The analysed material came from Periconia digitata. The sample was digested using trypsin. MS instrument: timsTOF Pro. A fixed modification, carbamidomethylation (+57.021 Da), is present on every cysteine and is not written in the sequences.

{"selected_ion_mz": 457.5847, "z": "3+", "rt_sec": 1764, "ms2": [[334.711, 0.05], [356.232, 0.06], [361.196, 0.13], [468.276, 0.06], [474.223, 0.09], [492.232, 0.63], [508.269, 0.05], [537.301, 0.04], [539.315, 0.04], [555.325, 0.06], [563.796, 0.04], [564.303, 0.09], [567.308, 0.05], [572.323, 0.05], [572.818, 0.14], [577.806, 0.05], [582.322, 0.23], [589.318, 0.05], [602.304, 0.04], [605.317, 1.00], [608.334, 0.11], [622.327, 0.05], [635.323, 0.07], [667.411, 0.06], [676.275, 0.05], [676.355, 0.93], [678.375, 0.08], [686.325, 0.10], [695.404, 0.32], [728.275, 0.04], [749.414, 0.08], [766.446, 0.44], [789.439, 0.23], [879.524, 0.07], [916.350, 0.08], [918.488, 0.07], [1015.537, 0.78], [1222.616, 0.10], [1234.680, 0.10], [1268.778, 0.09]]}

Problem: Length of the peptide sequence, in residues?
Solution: It has 11 residues.

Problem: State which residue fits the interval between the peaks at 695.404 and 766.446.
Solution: The difference is 71.042, which corresponds to alanine (A), residue mass 71.037.

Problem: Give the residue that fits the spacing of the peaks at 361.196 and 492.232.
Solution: The step is 131.036; methionine (M) has residue mass 131.040 and matches it.

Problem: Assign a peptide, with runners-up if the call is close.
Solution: LNKPEIALMWR
Match probability: 0.99

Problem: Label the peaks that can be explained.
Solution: 356.232 (b3) | 361.196 (y2) | 468.276 (internal KPEI) | 474.223 (y3-H2O) | 492.232 (y3) | 508.269 (y8++) | 563.796 (y9-NH3++) | 564.303 (b5-H2O) | 572.323 (y9++) | 582.322 (b5) | 605.317 (y4) | 667.411 (a6) | 676.355 (y5) | 678.375 (b6-NH3) | 695.404 (b6) | 749.414 (b7-NH3) | 766.446 (b7) | 789.439 (y6) | 879.524 (b8) | 918.488 (y7) | 1015.537 (y8)